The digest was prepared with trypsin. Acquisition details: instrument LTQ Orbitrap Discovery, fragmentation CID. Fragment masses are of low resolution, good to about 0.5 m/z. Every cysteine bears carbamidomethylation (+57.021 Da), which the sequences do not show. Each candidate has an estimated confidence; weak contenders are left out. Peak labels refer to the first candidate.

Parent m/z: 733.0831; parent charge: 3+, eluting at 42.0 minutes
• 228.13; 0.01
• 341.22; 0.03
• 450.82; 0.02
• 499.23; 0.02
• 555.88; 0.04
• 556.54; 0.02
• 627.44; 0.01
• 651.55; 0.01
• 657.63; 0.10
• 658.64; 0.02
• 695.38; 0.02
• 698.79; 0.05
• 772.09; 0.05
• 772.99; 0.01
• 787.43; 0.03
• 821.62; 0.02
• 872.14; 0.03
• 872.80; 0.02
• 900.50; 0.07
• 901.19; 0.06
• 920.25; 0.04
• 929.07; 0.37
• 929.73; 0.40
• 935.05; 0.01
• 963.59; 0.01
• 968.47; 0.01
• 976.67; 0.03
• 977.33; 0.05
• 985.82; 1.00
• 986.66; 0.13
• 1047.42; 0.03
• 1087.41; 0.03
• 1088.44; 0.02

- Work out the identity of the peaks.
  499.23  y4
627.44  y5 +K
787.43  y6 +C
555.88  y9^2+ +PII
698.79  y11^2+ +RE
772.09  y12^2+ +F
821.62  y13^2+ +V
872.14  y14^2+ +T
929.07  y16^2+ +GG
985.82  y17^2+ +L
657.63  y17^3+
695.38  y18^3+ +I
228.13  b2 +NI
341.22  b3 +L
1087.41  b10
976.67  y17-H2O^2+
1088.44  b10 isotope

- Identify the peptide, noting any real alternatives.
  NILGGTVFREPIICKNIPR (very strong)

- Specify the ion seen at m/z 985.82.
  m/z 985.82: y17^2+, the last 17 residues (LGGTVFREPIICKNIPR), charge 2+.